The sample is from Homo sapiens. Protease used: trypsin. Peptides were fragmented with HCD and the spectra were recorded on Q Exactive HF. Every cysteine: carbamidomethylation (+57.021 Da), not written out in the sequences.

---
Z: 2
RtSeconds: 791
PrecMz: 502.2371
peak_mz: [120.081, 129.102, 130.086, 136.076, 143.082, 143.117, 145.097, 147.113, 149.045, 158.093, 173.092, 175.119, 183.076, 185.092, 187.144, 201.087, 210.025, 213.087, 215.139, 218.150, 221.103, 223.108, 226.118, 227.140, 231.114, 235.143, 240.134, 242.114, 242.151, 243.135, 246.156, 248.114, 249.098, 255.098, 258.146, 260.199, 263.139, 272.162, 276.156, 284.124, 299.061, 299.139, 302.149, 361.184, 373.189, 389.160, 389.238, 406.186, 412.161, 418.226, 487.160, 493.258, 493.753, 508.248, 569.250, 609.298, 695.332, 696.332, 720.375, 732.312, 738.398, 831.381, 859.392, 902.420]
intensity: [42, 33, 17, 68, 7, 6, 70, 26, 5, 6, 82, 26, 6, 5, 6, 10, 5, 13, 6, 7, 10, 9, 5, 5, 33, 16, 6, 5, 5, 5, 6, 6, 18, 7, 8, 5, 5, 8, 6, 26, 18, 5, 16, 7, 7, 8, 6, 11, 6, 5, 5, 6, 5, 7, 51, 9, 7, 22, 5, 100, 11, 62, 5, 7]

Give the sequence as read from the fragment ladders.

The neutral mass is 1002.460 Da for the 2+ precursor at m/z 502.2371.

y ladder, starting at 19.018 for water plus a proton, read from the C-terminus:
y1 175.119: +156.101 = R
y2 246.156: +71.037 = A
y3 406.186: +160.030 = C(+57.02)
y4 569.250: +163.064 = Y
y5 732.312: +163.062 = Y
y6 831.381: +99.069 = V
y7 902.420: +71.039 = A
Step from the last y ion to MH+: 101.05 = T

b ladder from the N-terminus, baseline proton = 1.007:
b2 173.092: +172.085 = maybe A + T; order not shown
b3 272.162: +99.070 = V

The peptide assignment is TAVYYCAR, for which the calculated mass is 1002.459 Da.

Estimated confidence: 99%
Fragment assignments: 732.312 (y5); 173.092 (b2); 145.097 (a2); 136.076 (Y immonium); 831.381 (y6); 569.250 (y4); 175.119 (y1); 235.143 (int. VY-28); 406.186 (y3); 272.162 (b3); 389.160 (y3-17); 902.420 (y7); 158.093 (y1-17); 246.156 (y2); 263.139 (int. VY)